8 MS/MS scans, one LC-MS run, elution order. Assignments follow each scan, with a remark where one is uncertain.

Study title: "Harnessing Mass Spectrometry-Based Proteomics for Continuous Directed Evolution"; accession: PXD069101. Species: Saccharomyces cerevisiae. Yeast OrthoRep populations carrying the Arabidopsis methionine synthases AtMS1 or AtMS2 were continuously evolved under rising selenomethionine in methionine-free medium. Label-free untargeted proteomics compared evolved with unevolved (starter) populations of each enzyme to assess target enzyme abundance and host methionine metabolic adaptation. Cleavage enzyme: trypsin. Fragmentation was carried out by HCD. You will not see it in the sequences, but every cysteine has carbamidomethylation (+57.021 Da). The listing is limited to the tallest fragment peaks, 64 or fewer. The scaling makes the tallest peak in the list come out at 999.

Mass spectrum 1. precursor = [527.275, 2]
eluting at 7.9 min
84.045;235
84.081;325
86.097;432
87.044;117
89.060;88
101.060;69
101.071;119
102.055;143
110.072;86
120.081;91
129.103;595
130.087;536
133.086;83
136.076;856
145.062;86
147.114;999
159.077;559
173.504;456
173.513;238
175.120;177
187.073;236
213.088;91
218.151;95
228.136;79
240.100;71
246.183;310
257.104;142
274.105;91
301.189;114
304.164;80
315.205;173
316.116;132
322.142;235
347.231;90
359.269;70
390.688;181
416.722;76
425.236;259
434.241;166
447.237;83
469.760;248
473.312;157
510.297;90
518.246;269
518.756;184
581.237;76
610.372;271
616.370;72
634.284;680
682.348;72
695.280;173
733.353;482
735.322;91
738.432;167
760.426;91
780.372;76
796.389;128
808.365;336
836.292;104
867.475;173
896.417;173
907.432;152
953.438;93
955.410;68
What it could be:
* N(+0.98)AEQHNLVK (99%)
Monoisotopic mass: 1052.5251 Da
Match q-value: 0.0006
Source protein: Small ribosomal subunit protein uS10 (RPS20, P38701)
Identified fragments: 147.11 (y1); 129.10 (y1-H2O); 159.08 (a2); 130.09 (y1-NH3); 86.10 (imm(L/I)); 808.37 (b7); 84.08 (imm(K-NH3)); 246.18 (y2); 610.37 (y5); 425.24 (y7-H2O++); 469.76 (y8++); 187.07 (b2); 84.05 (imm(E-H2O)); 518.76 (prec-NH3++); 695.28 (b6); 867.48 (y7); 738.43 (y6); 434.24 (y7++); 473.31 (y4); 907.43 (b8); 102.06 (imm(E)); 316.12 (b3); 101.07 (imm(Q)); 110.07 (imm(H)); 228.14 (int(NL)); 780.37 (a7); 581.24 (b5); 359.27 (y3)

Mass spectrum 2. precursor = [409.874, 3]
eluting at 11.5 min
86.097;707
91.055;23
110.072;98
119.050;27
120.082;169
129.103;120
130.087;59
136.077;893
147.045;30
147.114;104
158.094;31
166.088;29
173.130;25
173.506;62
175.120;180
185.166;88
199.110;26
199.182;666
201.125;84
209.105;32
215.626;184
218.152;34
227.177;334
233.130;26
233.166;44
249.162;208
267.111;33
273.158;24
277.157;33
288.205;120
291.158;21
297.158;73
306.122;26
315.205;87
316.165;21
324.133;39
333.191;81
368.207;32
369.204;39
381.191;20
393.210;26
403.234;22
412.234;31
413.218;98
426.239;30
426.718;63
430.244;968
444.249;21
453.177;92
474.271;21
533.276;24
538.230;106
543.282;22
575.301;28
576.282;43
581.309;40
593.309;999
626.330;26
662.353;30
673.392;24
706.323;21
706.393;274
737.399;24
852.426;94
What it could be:
* HADEISTADLR (95%)
Monoisotopic mass: 1226.5891 Da
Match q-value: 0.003
Source protein: S-adenosylmethionine synthase 2 (SAM2, P19358)
Identified fragments: 86.10 (imm(L/I)); 175.12 (y1); 288.21 (y2); 110.07 (imm(H)); 453.18 (b4); 324.13 (b3); 209.11 (b2); 158.09 (y1-NH3); 662.35 (y6); 306.12 (b3-H2O); 403.23 (y3); 474.27 (y4)

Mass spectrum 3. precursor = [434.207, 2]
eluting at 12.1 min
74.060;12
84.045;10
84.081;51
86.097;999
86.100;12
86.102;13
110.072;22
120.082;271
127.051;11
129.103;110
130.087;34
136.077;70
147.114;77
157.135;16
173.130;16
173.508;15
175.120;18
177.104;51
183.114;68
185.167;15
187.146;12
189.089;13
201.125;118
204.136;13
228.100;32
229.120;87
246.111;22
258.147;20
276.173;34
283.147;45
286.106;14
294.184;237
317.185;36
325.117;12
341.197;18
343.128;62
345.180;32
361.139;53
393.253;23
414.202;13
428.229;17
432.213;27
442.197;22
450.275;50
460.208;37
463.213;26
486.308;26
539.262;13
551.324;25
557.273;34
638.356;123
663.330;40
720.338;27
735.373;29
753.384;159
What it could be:
* FYESHGK (95%)
Monoisotopic mass: 866.3923 Da
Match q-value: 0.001
Source protein: Alcohol dehydrogenase 1 (ADH1, P00330)
Identified fragments: 120.08 (imm(F)); 129.10 (y1-H2O); 147.11 (y1); 136.08 (imm(Y)); 84.08 (imm(K-NH3)); 283.15 (a2); 557.27 (y5); 130.09 (y1-NH3); 720.34 (y6); 110.07 (imm(H)); 341.20 (y3); 428.23 (y4); 539.26 (y5-H2O); 204.14 (y2); 84.05 (imm(E-H2O))

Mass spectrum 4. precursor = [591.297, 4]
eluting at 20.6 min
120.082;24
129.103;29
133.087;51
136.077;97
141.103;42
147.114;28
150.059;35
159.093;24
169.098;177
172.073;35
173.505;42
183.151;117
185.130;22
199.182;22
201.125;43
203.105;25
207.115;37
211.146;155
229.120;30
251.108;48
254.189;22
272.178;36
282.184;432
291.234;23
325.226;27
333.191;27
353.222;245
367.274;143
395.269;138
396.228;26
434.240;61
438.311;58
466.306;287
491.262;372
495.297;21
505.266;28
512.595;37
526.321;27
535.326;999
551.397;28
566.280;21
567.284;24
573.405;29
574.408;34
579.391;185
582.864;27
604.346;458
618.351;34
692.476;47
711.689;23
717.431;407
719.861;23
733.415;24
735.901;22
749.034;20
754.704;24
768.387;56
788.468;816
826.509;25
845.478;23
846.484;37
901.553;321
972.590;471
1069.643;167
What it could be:
* VEAFHINETTDEEISKELEK at M+1 (50%)
Identified fragments: 201.13 (a2); 229.12 (b2); 129.10 (y1-H2O); 147.11 (y1); 733.42 (y6); 754.70 (y19+++); 120.08 (imm(F)); 567.28 (b5-H2O isotope); 711.69 (y18+++); 566.28 (b5-H2O)

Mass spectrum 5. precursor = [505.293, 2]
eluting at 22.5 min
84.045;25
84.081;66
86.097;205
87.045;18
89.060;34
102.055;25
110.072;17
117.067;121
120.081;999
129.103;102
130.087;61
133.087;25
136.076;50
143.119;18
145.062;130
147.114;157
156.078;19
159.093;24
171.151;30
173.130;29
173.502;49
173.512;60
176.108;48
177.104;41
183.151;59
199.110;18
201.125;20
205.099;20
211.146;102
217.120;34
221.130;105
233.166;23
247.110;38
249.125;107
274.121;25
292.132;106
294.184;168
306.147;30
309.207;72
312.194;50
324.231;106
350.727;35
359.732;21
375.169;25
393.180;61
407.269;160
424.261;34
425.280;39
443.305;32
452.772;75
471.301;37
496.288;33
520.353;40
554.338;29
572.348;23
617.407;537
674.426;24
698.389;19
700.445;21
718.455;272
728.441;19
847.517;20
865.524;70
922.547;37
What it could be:
* SGFTPILFK (99%)
Monoisotopic mass: 1008.5644 Da
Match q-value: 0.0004
Source protein: Mitochondrial phosphate carrier protein (MIR1, P23641)
Identified fragments: 120.08 (imm(F)); 617.41 (y5); 718.46 (y6); 86.10 (imm(L/I)); 294.18 (y2); 407.27 (y3); 147.11 (y1); 145.06 (b2); 117.07 (a2); 249.13 (int(FT)); 324.23 (int(PIL)); 292.13 (b3); 221.13 (int(FT-CO)); 129.10 (y1-H2O); 211.15 (int(PI)); 452.77 (y8-H2O++); 309.21 (y5++); 865.52 (y7); 84.08 (imm(K-NH3)); 130.09 (y1-NH3); 393.18 (b4); 183.15 (int(PI-CO)); 312.19 (int(TPI)); 177.10 (int(GF-CO)); 520.35 (y4); 425.28 (int(TPIL)); 922.55 (y8); 471.30 (int(PILF)); 350.73 (y6-H2O++); 424.26 (y7-H2O++); 496.29 (prec-H2O++); 306.15 (int(GFT)); 375.17 (b4-H2O); 274.12 (b3-H2O); 700.45 (y6-H2O); 359.73 (y6++); 847.52 (y7-H2O); 205.10 (int(GF)); 698.39 (b7-H2O); 199.11 (int(TP))

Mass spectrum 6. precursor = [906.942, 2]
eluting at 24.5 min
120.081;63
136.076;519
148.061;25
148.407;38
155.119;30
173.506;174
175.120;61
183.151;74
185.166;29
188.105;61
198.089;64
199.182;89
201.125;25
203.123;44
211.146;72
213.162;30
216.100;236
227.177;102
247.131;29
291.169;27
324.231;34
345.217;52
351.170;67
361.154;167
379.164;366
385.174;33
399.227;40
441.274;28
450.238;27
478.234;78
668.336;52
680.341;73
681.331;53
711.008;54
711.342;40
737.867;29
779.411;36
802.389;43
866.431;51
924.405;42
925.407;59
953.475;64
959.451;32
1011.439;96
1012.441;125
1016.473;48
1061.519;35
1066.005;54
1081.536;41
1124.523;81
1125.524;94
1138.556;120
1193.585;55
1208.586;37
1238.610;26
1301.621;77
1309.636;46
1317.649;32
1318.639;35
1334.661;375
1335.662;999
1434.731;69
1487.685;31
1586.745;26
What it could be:
* NTYVPILSGAN(+0.98)MNFDR (35%)
* NTYVPILSGANMN(+0.98)FDR (25%)
Identified fragments, assuming the first: 136.08 (imm(Y)); 379.16 (b3); 216.10 (b2); 361.15 (b3-H2O); 227.18 (int(IL)); 199.18 (int(IL-CO)); 478.23 (b4); 183.15 (int(PI-CO)); 211.15 (int(PI)); 351.17 (a3); 198.09 (b2-H2O); 120.08 (imm(F)); 175.12 (y1); 188.11 (a2); 324.23 (int(PIL)); 1317.65 (y12-H2O); 450.24 (a4); 201.13 (int(LS))

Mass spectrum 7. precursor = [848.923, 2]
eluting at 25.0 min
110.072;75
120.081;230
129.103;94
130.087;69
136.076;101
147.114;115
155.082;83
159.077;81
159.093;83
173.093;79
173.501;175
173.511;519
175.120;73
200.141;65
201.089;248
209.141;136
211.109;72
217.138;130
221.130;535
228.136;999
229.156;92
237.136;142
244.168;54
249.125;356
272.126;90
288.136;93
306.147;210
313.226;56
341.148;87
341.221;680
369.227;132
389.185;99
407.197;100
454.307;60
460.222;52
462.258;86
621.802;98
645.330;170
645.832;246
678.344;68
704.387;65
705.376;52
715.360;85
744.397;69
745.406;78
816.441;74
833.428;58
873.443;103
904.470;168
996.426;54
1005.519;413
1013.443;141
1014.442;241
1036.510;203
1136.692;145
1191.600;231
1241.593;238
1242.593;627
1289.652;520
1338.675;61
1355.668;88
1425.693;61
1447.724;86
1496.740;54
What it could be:
* AEASFWTAEEIDLSK (90%)
Monoisotopic mass: 1695.7992 Da
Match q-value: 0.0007
Source protein: Ribonucleoside-diphosphate reductase small chain 1 (RNR2, P09938)
Identified fragments: 1005.52 (y9); 201.09 (b2); 1191.60 (y10); 120.08 (imm(F)); 306.15 (int(ASF)); 904.47 (y8); 147.11 (y1); 129.10 (y1-H2O); 288.14 (int(ASF-H2O)); 272.13 (b3); 341.15 (b4-H2O); 462.26 (y4); 159.09 (imm(W)); 173.09 (a2); 130.09 (y1-NH3); 704.39 (y6); 1425.69 (y12); 1338.68 (y11); 833.43 (y7); 1496.74 (y13)

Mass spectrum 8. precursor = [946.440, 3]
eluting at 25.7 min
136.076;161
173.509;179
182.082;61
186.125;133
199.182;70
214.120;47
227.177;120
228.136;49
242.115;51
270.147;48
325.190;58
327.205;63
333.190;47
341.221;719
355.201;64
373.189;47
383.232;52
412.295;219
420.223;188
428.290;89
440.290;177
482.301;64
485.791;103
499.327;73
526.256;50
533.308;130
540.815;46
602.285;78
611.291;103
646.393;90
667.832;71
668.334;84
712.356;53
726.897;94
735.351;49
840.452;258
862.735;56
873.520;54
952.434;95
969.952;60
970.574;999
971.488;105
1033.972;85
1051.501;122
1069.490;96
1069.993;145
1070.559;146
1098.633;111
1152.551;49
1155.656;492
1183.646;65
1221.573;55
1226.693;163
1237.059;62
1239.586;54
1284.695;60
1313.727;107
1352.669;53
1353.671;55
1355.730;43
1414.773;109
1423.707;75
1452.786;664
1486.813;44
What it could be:
* FPQFSQPAEGYHGTIYNEAYGNLAY (60%)
Identified fragments: 136.08 (imm(Y)); 1069.99 (b19++ isotope); 1069.49 (b19++); 1033.97 (b18++); 182.08 (y1); 735.35 (b6); 373.19 (b3)